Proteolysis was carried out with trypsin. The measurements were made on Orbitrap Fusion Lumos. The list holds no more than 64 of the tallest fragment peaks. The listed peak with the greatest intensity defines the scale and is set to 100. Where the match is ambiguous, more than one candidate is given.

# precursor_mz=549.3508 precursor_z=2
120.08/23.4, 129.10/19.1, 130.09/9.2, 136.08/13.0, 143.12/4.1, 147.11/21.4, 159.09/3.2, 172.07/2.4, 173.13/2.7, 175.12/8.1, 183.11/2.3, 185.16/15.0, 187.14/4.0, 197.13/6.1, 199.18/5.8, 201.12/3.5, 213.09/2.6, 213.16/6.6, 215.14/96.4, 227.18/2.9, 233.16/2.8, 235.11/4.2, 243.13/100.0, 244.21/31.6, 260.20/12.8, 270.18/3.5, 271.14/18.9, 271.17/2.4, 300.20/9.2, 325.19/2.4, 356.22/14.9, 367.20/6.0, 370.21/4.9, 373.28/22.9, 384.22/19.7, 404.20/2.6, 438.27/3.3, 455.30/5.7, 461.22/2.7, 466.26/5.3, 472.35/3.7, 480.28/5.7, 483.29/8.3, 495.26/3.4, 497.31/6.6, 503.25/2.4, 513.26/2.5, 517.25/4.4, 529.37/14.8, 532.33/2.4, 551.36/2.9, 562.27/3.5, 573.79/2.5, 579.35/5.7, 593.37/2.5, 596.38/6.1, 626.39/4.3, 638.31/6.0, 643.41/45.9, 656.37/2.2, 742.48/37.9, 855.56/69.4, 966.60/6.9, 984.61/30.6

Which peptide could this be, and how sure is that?
IELVNGVLLK 0.99

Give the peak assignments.
* 129.10 = y1-18
* 130.09 = y1-17
* 147.11 = y1
* 172.07 = internal NG
* 185.16 = internal LV-28
* 199.18 = internal LL-28
* 213.16 = internal LV
* 215.14 = a2
* 227.18 = internal LL
* 243.13 = b2
* 260.20 = y2
* 270.18 = internal GVL
* 271.14 = internal VNG
* 356.22 = b3
* 370.21 = internal VNGV
* 373.28 = y3
* 384.22 = internal LVNG
* 472.35 = y4
* 529.37 = y5
* 643.41 = y6
* 742.48 = y7
* 855.56 = y8
* 966.60 = y9-18
* 984.61 = y9

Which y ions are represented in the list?
y1, y2, y3, y4, y5, y6, y7, y8 and y9.

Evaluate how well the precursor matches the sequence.
Against the calculated m/z of 549.3501, the error is +1.3 ppm.

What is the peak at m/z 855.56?
The ion at m/z 855.56 is y8, corresponding to the last 8 residues (LVNGVLLK), charge 1+.

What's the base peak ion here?
m/z 243.13 is b2: the first 2 residues (IE), charge 1+.